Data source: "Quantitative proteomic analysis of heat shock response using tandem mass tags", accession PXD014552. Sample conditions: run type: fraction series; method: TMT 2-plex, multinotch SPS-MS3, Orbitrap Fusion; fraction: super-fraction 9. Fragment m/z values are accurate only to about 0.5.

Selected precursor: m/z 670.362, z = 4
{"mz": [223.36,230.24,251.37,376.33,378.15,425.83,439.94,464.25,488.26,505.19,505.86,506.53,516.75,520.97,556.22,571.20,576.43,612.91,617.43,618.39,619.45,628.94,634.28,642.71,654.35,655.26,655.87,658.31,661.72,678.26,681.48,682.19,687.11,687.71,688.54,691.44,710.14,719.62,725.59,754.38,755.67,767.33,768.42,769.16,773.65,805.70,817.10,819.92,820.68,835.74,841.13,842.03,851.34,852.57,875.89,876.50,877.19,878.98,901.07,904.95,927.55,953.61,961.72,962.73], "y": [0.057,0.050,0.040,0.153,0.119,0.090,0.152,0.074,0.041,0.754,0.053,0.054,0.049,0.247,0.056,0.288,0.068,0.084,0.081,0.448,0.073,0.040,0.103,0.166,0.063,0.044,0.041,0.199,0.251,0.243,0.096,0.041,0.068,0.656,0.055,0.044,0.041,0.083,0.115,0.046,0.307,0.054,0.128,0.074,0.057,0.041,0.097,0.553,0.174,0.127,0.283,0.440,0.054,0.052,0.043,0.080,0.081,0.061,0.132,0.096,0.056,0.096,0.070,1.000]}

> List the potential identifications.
{"(+229.16)-MC(+57.02)K(+229.16)PGTTFQELGDHIEK(+229.16)": "99%"}

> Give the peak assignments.
376.33 y1
378.15 y4(2+)
439.94 b3(2+)
505.19 y2
618.39 y3
619.45 y3 M+1
687.71 b14(3+)
691.44 b8(2+)
725.59 b15(3+)
755.67 b9(2+) or y4
819.92 b10(2+)
876.50 b11(2+)
901.07 y14(2+)
904.95 b12(2+)
927.55 y6
953.61 b13-18(2+)
962.73 b13(2+)